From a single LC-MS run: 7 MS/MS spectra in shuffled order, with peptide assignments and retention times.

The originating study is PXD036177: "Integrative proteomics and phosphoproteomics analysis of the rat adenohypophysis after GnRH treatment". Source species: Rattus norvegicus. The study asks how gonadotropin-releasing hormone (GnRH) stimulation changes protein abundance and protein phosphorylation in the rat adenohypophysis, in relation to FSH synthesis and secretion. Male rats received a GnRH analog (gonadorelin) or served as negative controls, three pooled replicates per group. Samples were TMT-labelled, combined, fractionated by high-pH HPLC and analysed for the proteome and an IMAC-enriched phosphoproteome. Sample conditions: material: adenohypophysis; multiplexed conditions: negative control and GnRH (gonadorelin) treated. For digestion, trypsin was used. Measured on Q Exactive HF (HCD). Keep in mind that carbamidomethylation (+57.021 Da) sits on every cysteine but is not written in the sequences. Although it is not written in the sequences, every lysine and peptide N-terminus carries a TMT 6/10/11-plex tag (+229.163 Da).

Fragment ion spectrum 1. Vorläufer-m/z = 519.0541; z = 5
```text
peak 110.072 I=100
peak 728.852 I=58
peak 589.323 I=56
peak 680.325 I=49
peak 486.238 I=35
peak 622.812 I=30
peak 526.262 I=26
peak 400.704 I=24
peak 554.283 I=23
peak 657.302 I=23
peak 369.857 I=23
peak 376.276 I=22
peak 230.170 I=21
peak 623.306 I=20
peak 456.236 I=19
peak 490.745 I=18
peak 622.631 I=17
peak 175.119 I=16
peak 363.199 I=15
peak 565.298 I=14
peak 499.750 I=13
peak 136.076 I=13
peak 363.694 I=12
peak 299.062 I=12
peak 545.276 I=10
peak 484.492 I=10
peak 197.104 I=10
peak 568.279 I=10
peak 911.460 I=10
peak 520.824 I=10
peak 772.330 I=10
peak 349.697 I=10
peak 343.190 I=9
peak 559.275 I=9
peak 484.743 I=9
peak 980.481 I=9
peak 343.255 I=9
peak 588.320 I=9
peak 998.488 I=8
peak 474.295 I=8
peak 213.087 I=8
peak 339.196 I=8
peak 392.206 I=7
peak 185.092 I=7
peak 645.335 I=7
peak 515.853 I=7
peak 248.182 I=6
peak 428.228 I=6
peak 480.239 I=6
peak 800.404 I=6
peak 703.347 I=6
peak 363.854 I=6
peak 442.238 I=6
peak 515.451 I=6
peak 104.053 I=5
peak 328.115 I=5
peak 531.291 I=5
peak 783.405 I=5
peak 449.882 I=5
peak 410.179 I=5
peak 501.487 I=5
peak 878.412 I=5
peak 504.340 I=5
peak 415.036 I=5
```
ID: LMDHGQSHPDDKDMYSTR
Confidence: almost certain, 99%
Alternative assignments: nothing close
Annotated peaks:
```text
peak 110.072 I=100 [H immonium]
peak 728.852 I=58 [y10(2+)]
peak 589.323 I=56 [b3]
peak 680.325 I=49 [y9(2+)]
peak 486.238 I=35 [y10(3+)]
peak 622.812 I=30 [y8(2+)]
peak 526.262 I=26 [y4]
peak 400.704 I=24 [n/a]
peak 554.283 I=23 [n/a]
peak 657.302 I=23 [y5]
peak 369.857 I=23 [n/a]
peak 376.276 I=22 [n/a]
peak 230.170 I=21 [intact tag]
peak 623.306 I=20 [n/a]
peak 456.236 I=19 [b6(2+)]
peak 490.745 I=18 [b7-H2O(2+)]
peak 622.631 I=17 [y14(3+)]
peak 175.119 I=16 [y1]
peak 363.199 I=15 [y3]
peak 565.298 I=14 [y7(2+)]
peak 499.750 I=13 [b7(2+)]
peak 136.076 I=13 [Y immonium]
peak 363.694 I=12 [b4(2+)]
peak 299.062 I=12 [n/a]
peak 545.276 I=10 [n/a]
peak 484.492 I=10 [n/a]
peak 197.104 I=10 [n/a]
peak 568.279 I=10 [b8(2+)]
peak 911.460 I=10 [b6]
peak 520.824 I=10 [n/a]
peak 772.330 I=10 [y6]
peak 349.697 I=10 [n/a]
peak 343.190 I=9 [n/a]
peak 559.275 I=9 [b8-H2O(2+)]
peak 484.743 I=9 [n/a]
peak 980.481 I=9 [b7-H2O]
peak 343.255 I=9 [b1]
peak 588.320 I=9 [internal-DDK]
peak 998.488 I=8 [b7]
peak 474.295 I=8 [b2]
peak 213.087 I=8 [internal-PD]
peak 339.196 I=8 [n/a]
peak 392.206 I=7 [b5(2+)]
peak 185.092 I=7 [internal-PD-CO]
peak 645.335 I=7 [n/a]
peak 515.853 I=7 [n/a]
peak 248.182 I=6 [n/a]
peak 428.228 I=6 [n/a]
peak 480.239 I=6 [n/a]
peak 800.404 I=6 [internal-PDDKD]
peak 703.347 I=6 [internal-DDKD]
peak 363.854 I=6 [n/a]
peak 442.238 I=6 [n/a]
peak 515.451 I=6 [p-H2O(5+)]
peak 104.053 I=5 [M immonium]
peak 328.115 I=5 [internal-PDD]
peak 531.291 I=5 [n/a]
peak 783.405 I=5 [b5]
peak 449.882 I=5 [b10(3+)]
peak 410.179 I=5 [internal-HGQS]
peak 501.487 I=5 [n/a]
peak 878.412 I=5 [n/a]
peak 504.340 I=5 [n/a]
peak 415.036 I=5 [n/a]
```
Elution time: 20.3 minutes

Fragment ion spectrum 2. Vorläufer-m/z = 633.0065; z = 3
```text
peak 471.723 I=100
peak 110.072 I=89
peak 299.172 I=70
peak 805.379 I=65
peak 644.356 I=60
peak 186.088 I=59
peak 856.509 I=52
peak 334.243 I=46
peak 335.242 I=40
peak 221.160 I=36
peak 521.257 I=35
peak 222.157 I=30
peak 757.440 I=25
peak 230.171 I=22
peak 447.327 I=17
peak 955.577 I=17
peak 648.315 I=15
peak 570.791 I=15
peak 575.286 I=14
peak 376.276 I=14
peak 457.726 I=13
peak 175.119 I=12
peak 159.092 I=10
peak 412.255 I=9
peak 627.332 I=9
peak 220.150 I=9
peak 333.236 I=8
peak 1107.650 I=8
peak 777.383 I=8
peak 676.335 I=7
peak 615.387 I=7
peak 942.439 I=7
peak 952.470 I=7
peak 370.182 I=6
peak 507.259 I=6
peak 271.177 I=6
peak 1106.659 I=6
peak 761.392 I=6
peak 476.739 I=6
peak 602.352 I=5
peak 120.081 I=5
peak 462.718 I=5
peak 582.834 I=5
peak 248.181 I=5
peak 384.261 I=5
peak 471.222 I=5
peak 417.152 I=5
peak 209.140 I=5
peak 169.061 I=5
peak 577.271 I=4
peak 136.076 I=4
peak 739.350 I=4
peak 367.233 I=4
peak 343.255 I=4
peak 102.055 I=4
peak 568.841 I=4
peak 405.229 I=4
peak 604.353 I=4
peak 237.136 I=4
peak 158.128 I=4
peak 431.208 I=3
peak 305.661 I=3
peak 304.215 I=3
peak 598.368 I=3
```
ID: TEDTEHVVIPVCLR
Confidence: almost certain, 99%
Alternative assignments: nothing close
Annotated peaks:
```text
peak 471.723 I=100 [b6(2+)]
peak 110.072 I=89 [H immonium]
peak 299.172 I=70 [n/a]
peak 805.379 I=65 [b5]
peak 644.356 I=60 [y5]
peak 186.088 I=59 [n/a]
peak 856.509 I=52 [y7]
peak 334.243 I=46 [n/a]
peak 335.242 I=40 [n/a]
peak 221.160 I=36 [n/a]
peak 521.257 I=35 [b7(2+)]
peak 222.157 I=30 [n/a]
peak 757.440 I=25 [y6]
peak 230.171 I=22 [intact tag]
peak 447.327 I=17 [n/a]
peak 955.577 I=17 [y8]
peak 648.315 I=15 [n/a]
peak 570.791 I=15 [b8(2+)]
peak 575.286 I=14 [b3]
peak 376.276 I=14 [n/a]
peak 457.726 I=13 [n/a]
peak 175.119 I=12 [y1]
peak 159.092 I=10 [n/a]
peak 412.255 I=9 [n/a]
peak 627.332 I=9 [b9(2+)]
peak 220.150 I=9 [n/a]
peak 333.236 I=8 [n/a]
peak 1107.650 I=8 [n/a]
peak 777.383 I=8 [a5]
peak 676.335 I=7 [b4]
peak 615.387 I=7 [n/a]
peak 942.439 I=7 [b6]
peak 952.470 I=7 [n/a]
peak 370.182 I=6 [n/a]
peak 507.259 I=6 [n/a]
peak 271.177 I=6 [y2-NH3]
peak 1106.659 I=6 [n/a]
peak 761.392 I=6 [n/a]
peak 476.739 I=6 [n/a]
peak 602.352 I=5 [n/a]
peak 120.081 I=5 [n/a]
peak 462.718 I=5 [b6-H2O(2+)]
peak 582.834 I=5 [n/a]
peak 248.181 I=5 [n/a]
peak 384.261 I=5 [n/a]
peak 471.222 I=5 [n/a]
peak 417.152 I=5 [n/a]
peak 209.140 I=5 [internal-HV-CO]
peak 169.061 I=5 [n/a]
peak 577.271 I=4 [n/a]
peak 136.076 I=4 [n/a]
peak 739.350 I=4 [n/a]
peak 367.233 I=4 [n/a]
peak 343.255 I=4 [n/a]
peak 102.055 I=4 [E immonium]
peak 568.841 I=4 [n/a]
peak 405.229 I=4 [n/a]
peak 604.353 I=4 [n/a]
peak 237.136 I=4 [internal-HV]
peak 158.128 I=4 [n/a]
peak 431.208 I=3 [y3-NH3]
peak 305.661 I=3 [n/a]
peak 304.215 I=3 [n/a]
peak 598.368 I=3 [n/a]
```
Elution time: 38.5 minutes

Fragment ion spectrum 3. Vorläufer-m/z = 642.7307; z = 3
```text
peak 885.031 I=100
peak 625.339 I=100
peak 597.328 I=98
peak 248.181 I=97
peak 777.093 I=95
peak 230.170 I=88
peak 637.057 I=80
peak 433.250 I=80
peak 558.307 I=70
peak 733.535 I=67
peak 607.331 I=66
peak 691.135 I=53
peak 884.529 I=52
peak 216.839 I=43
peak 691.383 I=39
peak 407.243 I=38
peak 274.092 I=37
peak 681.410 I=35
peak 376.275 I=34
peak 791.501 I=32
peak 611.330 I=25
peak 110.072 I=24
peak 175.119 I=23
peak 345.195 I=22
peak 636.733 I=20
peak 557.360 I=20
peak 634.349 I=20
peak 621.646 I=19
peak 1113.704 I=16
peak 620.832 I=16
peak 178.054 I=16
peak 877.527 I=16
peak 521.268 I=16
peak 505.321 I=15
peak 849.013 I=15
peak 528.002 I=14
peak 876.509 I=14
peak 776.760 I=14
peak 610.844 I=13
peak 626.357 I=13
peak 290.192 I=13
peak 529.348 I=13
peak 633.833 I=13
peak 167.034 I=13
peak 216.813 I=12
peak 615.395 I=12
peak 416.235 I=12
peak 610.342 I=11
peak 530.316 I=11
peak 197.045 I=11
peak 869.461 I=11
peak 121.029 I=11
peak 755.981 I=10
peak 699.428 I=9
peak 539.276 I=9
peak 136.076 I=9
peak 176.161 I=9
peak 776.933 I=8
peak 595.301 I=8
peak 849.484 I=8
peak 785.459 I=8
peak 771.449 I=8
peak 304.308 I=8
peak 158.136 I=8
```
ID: DAIAGRPPADKK
Confidence: almost certain, 99%
Alternative assignments: nothing close
Annotated peaks:
```text
peak 885.031 I=100 [n/a]
peak 625.339 I=100 [n/a]
peak 597.328 I=98 [b10(2+)]
peak 248.181 I=97 [n/a]
peak 777.093 I=95 [n/a]
peak 230.170 I=88 [intact tag]
peak 637.057 I=80 [p-NH3(3+)]
peak 433.250 I=80 [n/a]
peak 558.307 I=70 [n/a]
peak 733.535 I=67 [y2]
peak 607.331 I=66 [n/a]
peak 691.135 I=53 [n/a]
peak 884.529 I=52 [n/a]
peak 216.839 I=43 [n/a]
peak 691.383 I=39 [n/a]
peak 407.243 I=38 [b6(2+)]
peak 274.092 I=37 [n/a]
peak 681.410 I=35 [n/a]
peak 376.275 I=34 [y1]
peak 791.501 I=32 [y11(2+)]
peak 611.330 I=25 [n/a]
peak 110.072 I=24 [n/a]
peak 175.119 I=23 [n/a]
peak 345.195 I=22 [b1]
peak 636.733 I=20 [p-H2O(3+)]
peak 557.360 I=20 [y6(2+)]
peak 634.349 I=20 [n/a]
peak 621.646 I=19 [n/a]
peak 1113.704 I=16 [y6]
peak 620.832 I=16 [n/a]
peak 178.054 I=16 [n/a]
peak 877.527 I=16 [n/a]
peak 521.268 I=16 [n/a]
peak 505.321 I=15 [n/a]
peak 849.013 I=15 [n/a]
peak 528.002 I=14 [y11(3+)]
peak 876.509 I=14 [n/a]
peak 776.760 I=14 [n/a]
peak 610.844 I=13 [n/a]
peak 626.357 I=13 [n/a]
peak 290.192 I=13 [n/a]
peak 529.348 I=13 [n/a]
peak 633.833 I=13 [n/a]
peak 167.034 I=13 [n/a]
peak 216.813 I=12 [n/a]
peak 615.395 I=12 [n/a]
peak 416.235 I=12 [b2]
peak 610.342 I=11 [n/a]
peak 530.316 I=11 [n/a]
peak 197.045 I=11 [n/a]
peak 869.461 I=11 [n/a]
peak 121.029 I=11 [n/a]
peak 755.981 I=10 [y10(2+)]
peak 699.428 I=9 [y9(2+)]
peak 539.276 I=9 [n/a]
peak 136.076 I=9 [n/a]
peak 176.161 I=9 [n/a]
peak 776.933 I=8 [n/a]
peak 595.301 I=8 [n/a]
peak 849.484 I=8 [n/a]
peak 785.459 I=8 [n/a]
peak 771.449 I=8 [n/a]
peak 304.308 I=8 [n/a]
peak 158.136 I=8 [n/a]
```
Elution time: 19.0 minutes

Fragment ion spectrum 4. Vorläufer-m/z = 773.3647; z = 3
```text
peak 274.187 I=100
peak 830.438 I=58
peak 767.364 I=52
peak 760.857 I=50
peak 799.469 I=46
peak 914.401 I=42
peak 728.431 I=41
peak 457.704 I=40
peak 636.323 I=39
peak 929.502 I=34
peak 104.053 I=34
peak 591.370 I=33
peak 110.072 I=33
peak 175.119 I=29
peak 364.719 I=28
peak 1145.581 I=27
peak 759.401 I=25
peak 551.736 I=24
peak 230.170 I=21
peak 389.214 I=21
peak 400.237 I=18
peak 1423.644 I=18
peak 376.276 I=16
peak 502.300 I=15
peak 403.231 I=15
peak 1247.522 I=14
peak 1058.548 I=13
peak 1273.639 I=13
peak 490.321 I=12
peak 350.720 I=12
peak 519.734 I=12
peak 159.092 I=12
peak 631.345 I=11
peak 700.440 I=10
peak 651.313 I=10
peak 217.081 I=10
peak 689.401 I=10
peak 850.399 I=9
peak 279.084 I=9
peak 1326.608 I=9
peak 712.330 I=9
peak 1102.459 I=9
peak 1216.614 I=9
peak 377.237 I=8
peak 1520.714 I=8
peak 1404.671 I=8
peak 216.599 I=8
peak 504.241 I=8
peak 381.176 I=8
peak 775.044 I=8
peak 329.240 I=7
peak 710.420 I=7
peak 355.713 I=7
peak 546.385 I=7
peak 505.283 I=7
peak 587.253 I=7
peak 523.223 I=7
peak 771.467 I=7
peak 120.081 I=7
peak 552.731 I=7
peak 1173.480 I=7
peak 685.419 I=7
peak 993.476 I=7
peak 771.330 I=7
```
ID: TSSMMM[Oxidation]MGASEVAQEVEVR
Confidence: almost certain, 99%
Alternative assignments: nothing close
Annotated peaks:
```text
peak 274.187 I=100 [y2]
peak 830.438 I=58 [y7]
peak 767.364 I=52 [b5]
peak 760.857 I=50 [n/a]
peak 799.469 I=46 [n/a]
peak 914.401 I=42 [b6]
peak 728.431 I=41 [n/a]
peak 457.704 I=40 [n/a]
peak 636.323 I=39 [b4]
peak 929.502 I=34 [y8]
peak 104.053 I=34 [M immonium]
peak 591.370 I=33 [n/a]
peak 110.072 I=33 [n/a]
peak 175.119 I=29 [y1]
peak 364.719 I=28 [n/a]
peak 1145.581 I=27 [y10]
peak 759.401 I=25 [y6]
peak 551.736 I=24 [n/a]
peak 230.170 I=21 [intact tag]
peak 389.214 I=21 [n/a]
peak 400.237 I=18 [b2-H2O]
peak 1423.644 I=18 [n/a]
peak 376.276 I=16 [n/a]
peak 502.300 I=15 [y4]
peak 403.231 I=15 [y3]
peak 1247.522 I=14 [n/a]
peak 1058.548 I=13 [y9]
peak 1273.639 I=13 [y12]
peak 490.321 I=12 [n/a]
peak 350.720 I=12 [n/a]
peak 519.734 I=12 [n/a]
peak 159.092 I=12 [n/a]
peak 631.345 I=11 [y5]
peak 700.440 I=10 [n/a]
peak 651.313 I=10 [n/a]
peak 217.081 I=10 [internal-SE]
peak 689.401 I=10 [n/a]
peak 850.399 I=9 [b6-CH4SO]
peak 279.084 I=9 [internal-MM[Oxidation]]
peak 1326.608 I=9 [n/a]
peak 712.330 I=9 [n/a]
peak 1102.459 I=9 [b8]
peak 1216.614 I=9 [y11]
peak 377.237 I=8 [n/a]
peak 1520.714 I=8 [n/a]
peak 1404.671 I=8 [y13]
peak 216.599 I=8 [n/a]
peak 504.241 I=8 [n/a]
peak 381.176 I=8 [n/a]
peak 775.044 I=8 [n/a]
peak 329.240 I=7 [n/a]
peak 710.420 I=7 [n/a]
peak 355.713 I=7 [n/a]
peak 546.385 I=7 [n/a]
peak 505.283 I=7 [b3]
peak 587.253 I=7 [n/a]
peak 523.223 I=7 [n/a]
peak 771.467 I=7 [n/a]
peak 120.081 I=7 [n/a]
peak 552.731 I=7 [n/a]
peak 1173.480 I=7 [n/a]
peak 685.419 I=7 [n/a]
peak 993.476 I=7 [n/a]
peak 771.330 I=7 [n/a]
```
Elution time: 45.7 minutes

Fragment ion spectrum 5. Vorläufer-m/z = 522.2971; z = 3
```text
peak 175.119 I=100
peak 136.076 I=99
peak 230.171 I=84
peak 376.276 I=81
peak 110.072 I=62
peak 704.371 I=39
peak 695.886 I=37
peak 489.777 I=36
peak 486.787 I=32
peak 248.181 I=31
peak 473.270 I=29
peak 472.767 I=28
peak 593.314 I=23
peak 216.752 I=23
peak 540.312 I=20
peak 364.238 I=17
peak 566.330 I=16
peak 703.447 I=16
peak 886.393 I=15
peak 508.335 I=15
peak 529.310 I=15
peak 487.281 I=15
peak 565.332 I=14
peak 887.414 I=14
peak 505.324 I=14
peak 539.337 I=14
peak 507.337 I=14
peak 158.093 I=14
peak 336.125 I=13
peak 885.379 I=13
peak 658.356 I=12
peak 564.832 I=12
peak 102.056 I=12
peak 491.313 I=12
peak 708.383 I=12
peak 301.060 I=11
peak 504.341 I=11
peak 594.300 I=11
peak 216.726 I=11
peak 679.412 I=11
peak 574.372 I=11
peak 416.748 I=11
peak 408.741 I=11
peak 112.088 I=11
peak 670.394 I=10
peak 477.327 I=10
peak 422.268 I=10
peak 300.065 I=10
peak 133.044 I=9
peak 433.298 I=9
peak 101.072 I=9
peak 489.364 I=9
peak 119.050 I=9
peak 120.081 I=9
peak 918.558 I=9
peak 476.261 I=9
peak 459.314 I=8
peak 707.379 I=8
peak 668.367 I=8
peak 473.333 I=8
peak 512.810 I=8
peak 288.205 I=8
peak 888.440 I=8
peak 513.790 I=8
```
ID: FTDEKPVDR
Confidence: almost certain, 98%
Alternative assignments: nothing close
Annotated peaks:
```text
peak 175.119 I=100 [y1]
peak 136.076 I=99 [n/a]
peak 230.171 I=84 [intact tag]
peak 376.276 I=81 [n/a]
peak 110.072 I=62 [n/a]
peak 704.371 I=39 [n/a]
peak 695.886 I=37 [b8(2+)]
peak 489.777 I=36 [n/a]
peak 486.787 I=32 [y6(2+)]
peak 248.181 I=31 [n/a]
peak 473.270 I=29 [n/a]
peak 472.767 I=28 [n/a]
peak 593.314 I=23 [b3]
peak 216.752 I=23 [n/a]
peak 540.312 I=20 [b5(2+)]
peak 364.238 I=17 [n/a]
peak 566.330 I=16 [n/a]
peak 703.447 I=16 [n/a]
peak 886.393 I=15 [n/a]
peak 508.335 I=15 [n/a]
peak 529.310 I=15 [n/a]
peak 487.281 I=15 [n/a]
peak 565.332 I=14 [n/a]
peak 887.414 I=14 [n/a]
peak 505.324 I=14 [n/a]
peak 539.337 I=14 [n/a]
peak 507.337 I=14 [n/a]
peak 158.093 I=14 [y1-NH3]
peak 336.125 I=13 [n/a]
peak 885.379 I=13 [n/a]
peak 658.356 I=12 [n/a]
peak 564.832 I=12 [n/a]
peak 102.056 I=12 [E immonium]
peak 491.313 I=12 [n/a]
peak 708.383 I=12 [n/a]
peak 301.060 I=11 [n/a]
peak 504.341 I=11 [n/a]
peak 594.300 I=11 [n/a]
peak 216.726 I=11 [n/a]
peak 679.412 I=11 [n/a]
peak 574.372 I=11 [n/a]
peak 416.748 I=11 [n/a]
peak 408.741 I=11 [n/a]
peak 112.088 I=11 [R-NH3 immonium]
peak 670.394 I=10 [n/a]
peak 477.327 I=10 [n/a]
peak 422.268 I=10 [y5(2+)]
peak 300.065 I=10 [n/a]
peak 133.044 I=9 [n/a]
peak 433.298 I=9 [n/a]
peak 101.072 I=9 [n/a]
peak 489.364 I=9 [n/a]
peak 119.050 I=9 [n/a]
peak 120.081 I=9 [F immonium]
peak 918.558 I=9 [n/a]
peak 476.261 I=9 [n/a]
peak 459.314 I=8 [n/a]
peak 707.379 I=8 [n/a]
peak 668.367 I=8 [n/a]
peak 473.333 I=8 [n/a]
peak 512.810 I=8 [n/a]
peak 288.205 I=8 [n/a]
peak 888.440 I=8 [n/a]
peak 513.790 I=8 [n/a]
```
Elution time: 24.3 minutes

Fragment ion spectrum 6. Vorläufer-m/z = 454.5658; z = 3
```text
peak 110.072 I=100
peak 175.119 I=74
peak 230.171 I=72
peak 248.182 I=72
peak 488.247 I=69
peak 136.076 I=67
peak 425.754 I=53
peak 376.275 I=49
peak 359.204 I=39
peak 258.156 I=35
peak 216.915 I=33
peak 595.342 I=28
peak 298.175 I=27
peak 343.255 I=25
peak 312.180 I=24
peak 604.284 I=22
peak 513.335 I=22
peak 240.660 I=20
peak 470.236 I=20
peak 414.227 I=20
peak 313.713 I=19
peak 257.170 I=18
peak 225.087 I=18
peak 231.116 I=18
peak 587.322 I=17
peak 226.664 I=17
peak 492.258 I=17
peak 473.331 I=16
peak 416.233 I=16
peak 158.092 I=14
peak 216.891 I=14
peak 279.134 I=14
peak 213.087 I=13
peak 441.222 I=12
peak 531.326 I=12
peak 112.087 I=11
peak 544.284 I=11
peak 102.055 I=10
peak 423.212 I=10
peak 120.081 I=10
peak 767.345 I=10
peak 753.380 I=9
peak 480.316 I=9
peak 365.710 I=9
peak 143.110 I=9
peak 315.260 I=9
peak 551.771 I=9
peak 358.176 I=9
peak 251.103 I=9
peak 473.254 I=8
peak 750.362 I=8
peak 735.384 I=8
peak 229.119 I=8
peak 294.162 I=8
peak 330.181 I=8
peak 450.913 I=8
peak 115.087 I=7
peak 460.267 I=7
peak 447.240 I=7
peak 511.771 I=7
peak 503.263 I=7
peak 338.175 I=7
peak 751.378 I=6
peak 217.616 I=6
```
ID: IHDYYEHR
Confidence: almost certain, 99%
Alternative assignments: nothing close
Annotated peaks:
```text
peak 110.072 I=100 [H immonium]
peak 175.119 I=74 [y1]
peak 230.171 I=72 [intact tag]
peak 248.182 I=72 [n/a]
peak 488.247 I=69 [n/a]
peak 136.076 I=67 [Y immonium]
peak 425.754 I=53 [n/a]
peak 376.275 I=49 [n/a]
peak 359.204 I=39 [n/a]
peak 258.156 I=35 [n/a]
peak 216.915 I=33 [n/a]
peak 595.342 I=28 [b3]
peak 298.175 I=27 [b3(2+)]
peak 343.255 I=25 [b1]
peak 312.180 I=24 [y2]
peak 604.284 I=22 [y4]
peak 513.335 I=22 [n/a]
peak 240.660 I=20 [b2(2+)]
peak 470.236 I=20 [n/a]
peak 414.227 I=20 [n/a]
peak 313.713 I=19 [n/a]
peak 257.170 I=18 [n/a]
peak 225.087 I=18 [n/a]
peak 231.116 I=18 [n/a]
peak 587.322 I=17 [n/a]
peak 226.664 I=17 [n/a]
peak 492.258 I=17 [n/a]
peak 473.331 I=16 [n/a]
peak 416.233 I=16 [n/a]
peak 158.092 I=14 [y1-NH3]
peak 216.891 I=14 [n/a]
peak 279.134 I=14 [n/a]
peak 213.087 I=13 [n/a]
peak 441.222 I=12 [y3]
peak 531.326 I=12 [n/a]
peak 112.087 I=11 [R-NH3 immonium]
peak 544.284 I=11 [n/a]
peak 102.055 I=10 [E immonium]
peak 423.212 I=10 [y3-H2O]
peak 120.081 I=10 [n/a]
peak 767.345 I=10 [y5]
peak 753.380 I=9 [n/a]
peak 480.316 I=9 [b2]
peak 365.710 I=9 [n/a]
peak 143.110 I=9 [n/a]
peak 315.260 I=9 [a1]
peak 551.771 I=9 [n/a]
peak 358.176 I=9 [n/a]
peak 251.103 I=9 [n/a]
peak 473.254 I=8 [n/a]
peak 750.362 I=8 [n/a]
peak 735.384 I=8 [n/a]
peak 229.119 I=8 [n/a]
peak 294.162 I=8 [n/a]
peak 330.181 I=8 [n/a]
peak 450.913 I=8 [n/a]
peak 115.087 I=7 [n/a]
peak 460.267 I=7 [n/a]
peak 447.240 I=7 [n/a]
peak 511.771 I=7 [n/a]
peak 503.263 I=7 [n/a]
peak 338.175 I=7 [n/a]
peak 751.378 I=6 [n/a]
peak 217.616 I=6 [n/a]
```
Elution time: 14.7 minutes

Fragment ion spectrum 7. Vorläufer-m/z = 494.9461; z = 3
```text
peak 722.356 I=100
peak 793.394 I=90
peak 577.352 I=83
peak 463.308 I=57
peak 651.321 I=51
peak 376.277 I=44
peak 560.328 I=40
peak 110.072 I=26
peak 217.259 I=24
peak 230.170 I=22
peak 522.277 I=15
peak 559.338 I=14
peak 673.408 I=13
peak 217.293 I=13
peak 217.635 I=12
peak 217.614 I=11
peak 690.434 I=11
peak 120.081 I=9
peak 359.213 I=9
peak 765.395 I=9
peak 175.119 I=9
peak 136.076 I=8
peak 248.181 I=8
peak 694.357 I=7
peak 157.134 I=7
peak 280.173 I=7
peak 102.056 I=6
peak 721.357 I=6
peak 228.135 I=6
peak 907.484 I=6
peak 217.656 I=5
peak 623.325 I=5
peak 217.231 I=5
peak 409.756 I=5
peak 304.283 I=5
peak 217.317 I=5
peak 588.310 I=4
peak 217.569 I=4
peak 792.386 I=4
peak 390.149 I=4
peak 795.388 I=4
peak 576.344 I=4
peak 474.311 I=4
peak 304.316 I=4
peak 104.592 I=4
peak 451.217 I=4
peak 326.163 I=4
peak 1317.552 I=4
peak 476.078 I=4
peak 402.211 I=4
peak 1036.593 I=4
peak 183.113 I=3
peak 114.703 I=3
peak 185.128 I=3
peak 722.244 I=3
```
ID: EYEAALNSK
Confidence: almost certain, 99%
Alternative assignments: nothing close
Annotated peaks:
```text
peak 722.356 I=100 [b4]
peak 793.394 I=90 [b5]
peak 577.352 I=83 [y3]
peak 463.308 I=57 [y2]
peak 651.321 I=51 [b3]
peak 376.277 I=44 [y1]
peak 560.328 I=40 [y3-NH3]
peak 110.072 I=26 [n/a]
peak 217.259 I=24 [n/a]
peak 230.170 I=22 [intact tag]
peak 522.277 I=15 [b2]
peak 559.338 I=14 [y3-H2O]
peak 673.408 I=13 [y4-NH3]
peak 217.293 I=13 [n/a]
peak 217.635 I=12 [n/a]
peak 217.614 I=11 [n/a]
peak 690.434 I=11 [y4]
peak 120.081 I=9 [n/a]
peak 359.213 I=9 [b1]
peak 765.395 I=9 [a5]
peak 175.119 I=9 [n/a]
peak 136.076 I=8 [Y immonium]
peak 248.181 I=8 [n/a]
peak 694.357 I=7 [n/a]
peak 157.134 I=7 [internal-AL-CO]
peak 280.173 I=7 [y3-H2O(2+)]
peak 102.056 I=6 [E immonium]
peak 721.357 I=6 [n/a]
peak 228.135 I=6 [internal-LN]
peak 907.484 I=6 [n/a]
peak 217.656 I=5 [n/a]
peak 623.325 I=5 [a3]
peak 217.231 I=5 [n/a]
peak 409.756 I=5 [n/a]
peak 304.283 I=5 [n/a]
peak 217.317 I=5 [n/a]
peak 588.310 I=4 [n/a]
peak 217.569 I=4 [n/a]
peak 792.386 I=4 [n/a]
peak 390.149 I=4 [n/a]
peak 795.388 I=4 [n/a]
peak 576.344 I=4 [n/a]
peak 474.311 I=4 [n/a]
peak 304.316 I=4 [n/a]
peak 104.592 I=4 [n/a]
peak 451.217 I=4 [n/a]
peak 326.163 I=4 [n/a]
peak 1317.552 I=4 [n/a]
peak 476.078 I=4 [n/a]
peak 402.211 I=4 [n/a]
peak 1036.593 I=4 [n/a]
peak 183.113 I=3 [n/a]
peak 114.703 I=3 [n/a]
peak 185.128 I=3 [internal-AL]
peak 722.244 I=3 [n/a]
```
Elution time: 28.9 minutes